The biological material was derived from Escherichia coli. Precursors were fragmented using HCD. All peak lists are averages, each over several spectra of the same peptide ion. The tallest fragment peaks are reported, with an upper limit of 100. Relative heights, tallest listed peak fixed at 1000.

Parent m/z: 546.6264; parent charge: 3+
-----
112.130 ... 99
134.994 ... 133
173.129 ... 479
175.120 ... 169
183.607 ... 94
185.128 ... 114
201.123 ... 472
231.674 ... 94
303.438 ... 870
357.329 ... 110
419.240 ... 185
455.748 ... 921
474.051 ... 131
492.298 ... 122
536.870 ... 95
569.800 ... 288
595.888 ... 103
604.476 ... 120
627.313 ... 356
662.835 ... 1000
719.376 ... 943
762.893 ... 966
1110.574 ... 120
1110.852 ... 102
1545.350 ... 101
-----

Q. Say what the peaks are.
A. 175.120 y1 +R; 455.748 y7^2; 569.800 y9^2 +ID; 627.313 y10^2 +D; 662.835 y11^2 +A; 719.376 y12^2 +L; 762.893 y13^2 +S; 201.123 b2 +LS; 173.129 a2; 185.128 internal-LA

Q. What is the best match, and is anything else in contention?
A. LSLADIDFRDVAFR
Confidence: 99%
Could also be: n/a

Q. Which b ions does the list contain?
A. b2.